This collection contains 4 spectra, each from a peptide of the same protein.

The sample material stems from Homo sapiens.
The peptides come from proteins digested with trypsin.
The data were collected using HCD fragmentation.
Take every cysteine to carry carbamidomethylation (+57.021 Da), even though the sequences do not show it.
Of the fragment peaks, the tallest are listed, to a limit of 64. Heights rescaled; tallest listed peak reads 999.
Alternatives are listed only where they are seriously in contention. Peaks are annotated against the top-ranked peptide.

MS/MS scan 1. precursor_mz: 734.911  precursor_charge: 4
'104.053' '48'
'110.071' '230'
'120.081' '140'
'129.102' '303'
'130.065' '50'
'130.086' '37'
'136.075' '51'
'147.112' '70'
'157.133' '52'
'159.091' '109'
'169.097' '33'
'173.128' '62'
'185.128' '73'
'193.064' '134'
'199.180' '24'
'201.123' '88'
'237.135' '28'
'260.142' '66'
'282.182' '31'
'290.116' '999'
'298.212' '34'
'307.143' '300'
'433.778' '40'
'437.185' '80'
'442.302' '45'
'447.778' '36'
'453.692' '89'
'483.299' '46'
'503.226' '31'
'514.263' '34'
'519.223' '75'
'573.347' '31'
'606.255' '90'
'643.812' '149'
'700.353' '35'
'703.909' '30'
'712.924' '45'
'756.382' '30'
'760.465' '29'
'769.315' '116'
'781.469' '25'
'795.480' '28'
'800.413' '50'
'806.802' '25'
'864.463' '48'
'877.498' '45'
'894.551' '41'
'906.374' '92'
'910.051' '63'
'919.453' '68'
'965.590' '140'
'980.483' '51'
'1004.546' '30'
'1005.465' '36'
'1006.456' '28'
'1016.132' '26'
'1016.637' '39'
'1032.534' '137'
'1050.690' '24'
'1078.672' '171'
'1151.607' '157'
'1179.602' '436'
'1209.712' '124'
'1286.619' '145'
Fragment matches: {"y2-NH3": 290.116, "y1-H2O": 129.102, "y2": 307.143, "Imm-H": 110.071, "b10": 1078.672, "y11++": 643.812, "y11": 1286.619, "b9": 965.590, "b11": 1209.712, "y6": 769.315, "y7": 906.374, "y5": 606.255, "y7++": 453.692, "int(SI)": 201.123, "y4": 519.223, "b2": 185.128, "y1": 147.112, "int(MK)": 260.142, "b17++": 910.051, "int(SI-CO)": 173.128, "a2": 157.133, "Imm-Y": 136.075, "y14++": 800.413, "y15++": 864.463, "Imm-M": 104.053, "b9++": 483.299, "int(KSII)": 442.302, "b24+++": 877.498, "b13++": 712.924, "b8": 894.551, "b19++ isotope": 1016.637, "y1-NH3": 130.086, "b8++": 447.778, "y12++": 700.353, "b3": 298.212, "int(PA)": 169.097, "y8++": 503.226, "int(IPA)": 282.182, "b14-H2O++": 760.465, "int(VH)": 237.135, "b7": 795.480, "b19++": 1016.132, "b22+++": 806.802}
Proposed sequence: LALVQRNVAIMKSIIPAIVHYSPDCK (almost certain)

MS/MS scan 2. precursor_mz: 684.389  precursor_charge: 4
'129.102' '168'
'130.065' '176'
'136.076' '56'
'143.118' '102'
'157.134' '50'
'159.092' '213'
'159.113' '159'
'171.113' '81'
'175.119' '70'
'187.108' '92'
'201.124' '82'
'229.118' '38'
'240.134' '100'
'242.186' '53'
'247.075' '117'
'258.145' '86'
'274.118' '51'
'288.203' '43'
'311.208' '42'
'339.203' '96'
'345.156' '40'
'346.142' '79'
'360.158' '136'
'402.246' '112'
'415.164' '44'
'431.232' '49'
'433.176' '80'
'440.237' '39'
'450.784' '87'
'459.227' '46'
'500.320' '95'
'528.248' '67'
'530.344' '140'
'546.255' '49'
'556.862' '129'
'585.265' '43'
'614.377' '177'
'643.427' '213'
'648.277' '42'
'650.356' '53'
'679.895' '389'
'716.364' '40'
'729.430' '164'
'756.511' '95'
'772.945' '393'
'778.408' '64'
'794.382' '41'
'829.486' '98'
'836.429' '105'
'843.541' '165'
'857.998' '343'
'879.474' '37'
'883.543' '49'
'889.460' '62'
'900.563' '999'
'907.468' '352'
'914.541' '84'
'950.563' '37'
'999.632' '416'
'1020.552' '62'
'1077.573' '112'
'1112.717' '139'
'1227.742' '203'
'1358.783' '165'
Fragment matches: {"y8": 900.563, "y9": 999.632, "y14++": 772.945, "y12++": 679.895, "b8": 907.468, "y16++": 857.998, "Imm-W": 159.092, "y5": 643.427, "y11": 1227.742, "y11++": 614.377, "y12": 1358.783, "y7": 843.541, "y13++": 729.430, "int(SV-CO)": 159.113, "y4": 530.344, "y10": 1112.717, "int(MDL)": 360.158, "y10++": 556.862, "int(MD)": 247.075, "y3": 402.246, "b10": 1077.573, "b7": 836.429, "int(IG-CO)": 143.118, "int(GLS-H2O)": 240.134, "y15++": 829.486, "y6": 756.511, "y9++": 500.320, "int(SV)": 187.108, "y8++": 450.784, "int(GLS)": 258.145, "y17++": 914.541, "int(LS)": 201.124, "int(IG)": 171.113, "int(SVMD)": 433.176, "int(VMD)": 346.142, "y1": 175.119, "b8-H2O": 889.460, "b9": 1020.552, "Imm-Y": 136.076, "b2": 242.186, "b6": 650.356, "int(SW)": 274.118, "int(LSVM)": 431.232, "y8-NH3": 883.543, "int(VMDL)": 459.227, "y2": 288.203, "int(SWA)": 345.156, "int(DL)": 229.118, "a8": 879.474}
Proposed sequence: LKGYTSWAIGLSVMDLVGSILKNLR (almost certain)

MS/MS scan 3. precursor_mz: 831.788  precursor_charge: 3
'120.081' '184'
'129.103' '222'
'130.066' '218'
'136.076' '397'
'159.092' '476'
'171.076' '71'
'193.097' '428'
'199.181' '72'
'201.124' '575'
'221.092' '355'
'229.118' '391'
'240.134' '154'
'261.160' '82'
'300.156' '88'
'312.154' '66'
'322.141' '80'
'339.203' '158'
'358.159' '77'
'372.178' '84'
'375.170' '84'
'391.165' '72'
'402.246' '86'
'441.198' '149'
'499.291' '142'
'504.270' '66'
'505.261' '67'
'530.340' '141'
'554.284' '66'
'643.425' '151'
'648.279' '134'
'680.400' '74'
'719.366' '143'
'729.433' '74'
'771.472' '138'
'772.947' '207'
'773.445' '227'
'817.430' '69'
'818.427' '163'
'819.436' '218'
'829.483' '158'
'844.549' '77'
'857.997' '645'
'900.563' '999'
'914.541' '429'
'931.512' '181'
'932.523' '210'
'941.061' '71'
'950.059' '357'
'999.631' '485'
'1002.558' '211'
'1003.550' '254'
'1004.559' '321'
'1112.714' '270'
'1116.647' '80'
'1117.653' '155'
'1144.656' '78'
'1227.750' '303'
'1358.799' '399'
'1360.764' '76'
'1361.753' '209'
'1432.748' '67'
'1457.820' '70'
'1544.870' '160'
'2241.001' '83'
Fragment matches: {"y8": 900.563, "y16++": 857.997, "int(LS)": 201.124, "y9": 999.631, "Imm-W": 159.092, "y17++": 914.541, "a2": 193.097, "Imm-Y": 136.076, "int(DL)": 229.118, "y18++": 950.059, "b2": 221.092, "y11": 1227.750, "y10": 1112.714, "y14++ isotope": 773.445, "y14++": 772.947, "y14": 1544.870, "y15++": 829.483, "y5": 643.425, "y4": 530.340, "b6-H2O": 648.279, "y3": 402.246, "b3": 322.141, "y13++": 729.433, "b4-H2O": 391.165, "y18-H2O++": 941.061}
Proposed sequence: GYTSWAIGLSVMDLVGSILKNLR (almost certain)

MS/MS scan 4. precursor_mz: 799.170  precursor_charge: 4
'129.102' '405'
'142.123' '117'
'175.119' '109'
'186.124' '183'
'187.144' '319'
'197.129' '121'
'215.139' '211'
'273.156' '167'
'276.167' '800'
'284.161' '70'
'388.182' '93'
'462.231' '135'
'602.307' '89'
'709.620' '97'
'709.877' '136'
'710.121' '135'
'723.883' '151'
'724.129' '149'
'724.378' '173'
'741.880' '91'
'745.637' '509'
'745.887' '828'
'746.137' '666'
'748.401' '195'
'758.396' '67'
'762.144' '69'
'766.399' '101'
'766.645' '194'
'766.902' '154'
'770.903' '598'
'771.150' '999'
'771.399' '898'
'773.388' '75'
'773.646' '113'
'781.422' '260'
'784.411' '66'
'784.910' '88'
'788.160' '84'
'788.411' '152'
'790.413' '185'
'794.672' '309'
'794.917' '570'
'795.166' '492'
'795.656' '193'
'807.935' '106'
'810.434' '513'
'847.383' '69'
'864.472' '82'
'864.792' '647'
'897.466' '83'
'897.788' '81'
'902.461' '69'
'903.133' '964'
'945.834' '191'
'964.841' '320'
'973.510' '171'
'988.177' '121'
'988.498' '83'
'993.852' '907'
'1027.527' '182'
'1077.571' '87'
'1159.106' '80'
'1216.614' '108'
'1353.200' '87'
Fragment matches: {"y29++++ isotope": 771.150, "y25+++": 903.133, "y28+++": 993.852, "y29++++ 2nd isotope": 771.399, "y28++++ isotope": 745.887, "y2": 276.167, "y28++++ 2nd isotope": 746.137, "y24+++": 864.792, "y29++++": 770.903, "precursor-NH3++++": 794.917, "y23+++": 810.434, "y28++++": 745.637, "precursor-NH3++++ isotope": 795.166, "y27+++": 964.841, "a2": 187.144, "precursor-H2O++++": 794.672, "y22+++": 781.422, "b2": 215.139, "y21+++": 748.401, "y26+++": 945.834, "b15++": 790.413, "int(GK)": 186.124, "y29+++": 1027.527, "y27++++ 2nd isotope": 724.378, "b28+++": 973.510, "int(SGK)": 273.156, "y27++++": 723.883, "y27++++ isotope": 724.129, "y4": 462.231, "b2-H2O": 197.129, "y1": 175.119, "y15++": 807.935, "y3-NH3": 388.182, "b6": 602.307, "y16++": 864.472, "b3-H2O": 284.161, "y7": 847.383, "y14++": 758.396}
Proposed sequence: ITSGKDYSVSANSRIVIVTAGARQQEGETR (almost certain)

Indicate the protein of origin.
L-lactate dehydrogenase C chain (LDHC, P07864).

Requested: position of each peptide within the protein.
ITSGKDYSVSANSRIVIVTAGARQQEGETR (77-106), LALVQRNVAIMKSIIPAIVHYSPDCK (107-132), LKGYTSWAIGLSVMDLVGSILKNLR (244-268), GYTSWAIGLSVMDLVGSILKNLR (246-268).

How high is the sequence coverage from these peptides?
24%, that is 81 of 332 residues.